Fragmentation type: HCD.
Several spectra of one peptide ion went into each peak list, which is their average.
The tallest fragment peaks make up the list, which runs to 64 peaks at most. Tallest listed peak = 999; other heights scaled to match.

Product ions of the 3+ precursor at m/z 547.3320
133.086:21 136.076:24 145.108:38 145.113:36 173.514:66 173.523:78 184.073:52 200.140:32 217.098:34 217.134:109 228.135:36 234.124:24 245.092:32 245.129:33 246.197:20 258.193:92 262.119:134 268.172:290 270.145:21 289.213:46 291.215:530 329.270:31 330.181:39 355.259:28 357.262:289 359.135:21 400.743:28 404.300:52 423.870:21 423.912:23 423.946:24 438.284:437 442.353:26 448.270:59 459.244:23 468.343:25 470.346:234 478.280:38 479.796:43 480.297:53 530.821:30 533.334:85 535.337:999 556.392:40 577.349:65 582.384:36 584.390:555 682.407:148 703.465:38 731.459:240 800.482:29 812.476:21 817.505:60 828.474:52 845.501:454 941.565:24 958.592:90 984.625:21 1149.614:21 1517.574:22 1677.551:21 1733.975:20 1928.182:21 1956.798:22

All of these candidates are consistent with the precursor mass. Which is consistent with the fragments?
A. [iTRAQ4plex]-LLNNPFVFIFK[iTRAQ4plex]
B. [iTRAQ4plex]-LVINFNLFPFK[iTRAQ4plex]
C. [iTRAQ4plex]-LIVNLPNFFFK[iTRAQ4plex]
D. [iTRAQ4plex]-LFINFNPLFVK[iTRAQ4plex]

B - [iTRAQ4plex]-LVINFNLFPFK[iTRAQ4plex]. Matched b and y ions: 3 for A, 12 for B, 5 for C and 2 for D.

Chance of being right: 99%
Identified fragments: [(291.215, "y1+"), (438.284, "y2+"), (535.337, "y3+"), (268.172, "y3++"), (682.407, "y4+"), (258.193, "b1+"), (357.262, "b2+"), (470.346, "b3+"), (584.390, "b4+"), (731.459, "b5+"), (845.501, "b6+"), (958.592, "b7+"), (828.474, "b6-NH3+"), (941.565, "b7-NH3+"), (329.270, "a2+"), (442.353, "a3+"), (556.392, "a4+"), (703.465, "a5+"), (817.505, "a6+"), (200.140, "internal-IN-CO"), (217.134, "internal-FP-CO"), (228.135, "internal-IN"), (234.124, "internal-NF-CO"), (245.129, "internal-FP"), (262.119, "internal-NF"), (145.108, "tag ion")]